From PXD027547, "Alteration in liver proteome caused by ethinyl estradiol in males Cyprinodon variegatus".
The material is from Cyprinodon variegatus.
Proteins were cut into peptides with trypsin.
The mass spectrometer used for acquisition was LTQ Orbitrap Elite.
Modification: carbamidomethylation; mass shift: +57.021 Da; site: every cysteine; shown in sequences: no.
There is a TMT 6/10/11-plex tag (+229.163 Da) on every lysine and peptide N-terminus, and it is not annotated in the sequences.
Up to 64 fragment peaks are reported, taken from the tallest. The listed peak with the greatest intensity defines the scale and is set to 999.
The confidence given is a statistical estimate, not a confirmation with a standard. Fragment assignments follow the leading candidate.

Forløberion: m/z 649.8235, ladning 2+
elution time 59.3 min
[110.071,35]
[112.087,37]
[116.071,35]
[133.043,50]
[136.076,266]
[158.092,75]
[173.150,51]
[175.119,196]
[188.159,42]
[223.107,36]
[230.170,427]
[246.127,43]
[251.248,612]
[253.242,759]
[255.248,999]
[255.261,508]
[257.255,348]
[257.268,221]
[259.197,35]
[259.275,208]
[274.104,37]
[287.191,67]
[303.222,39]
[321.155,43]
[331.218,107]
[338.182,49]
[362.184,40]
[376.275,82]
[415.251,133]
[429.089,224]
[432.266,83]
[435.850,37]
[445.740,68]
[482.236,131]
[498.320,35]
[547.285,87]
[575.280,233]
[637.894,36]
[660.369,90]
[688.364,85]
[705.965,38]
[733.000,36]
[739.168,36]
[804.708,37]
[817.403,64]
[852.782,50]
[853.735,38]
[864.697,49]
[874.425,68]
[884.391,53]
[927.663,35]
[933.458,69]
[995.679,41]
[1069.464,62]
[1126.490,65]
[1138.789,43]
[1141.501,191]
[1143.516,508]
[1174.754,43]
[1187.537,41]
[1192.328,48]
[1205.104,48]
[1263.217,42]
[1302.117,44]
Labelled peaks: immonium R-NH3 = 112.09; immonium C(cam) = 133.04; immonium Y = 136.08; y1-NH3 = 158.09; y1 = 175.12; tag ion = 230.17; a1 = 259.20; b1 = 287.19; y2-NH3 = 321.16; y2 = 338.18; b2 = 415.25; y4 = 482.24; a3 = 547.29; b3 = 575.28; a4 = 660.37; b4 = 688.36; b5 = 817.40; b6 = 874.43; y7 = 884.39
First choice: GQCIEGSYR (prob. 0.99)
Formula: C51[13C]4H88N15[15N]O18S | Bonds covered: 8 of 8 | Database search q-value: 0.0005 | Source protein: Attractin (A0A3Q2E1Z2) | Position in protein: 955-963 | Species: Cyprinodon variegatus | Measured neutral mass: 1297.632 Da | Residues the ladder does not order: none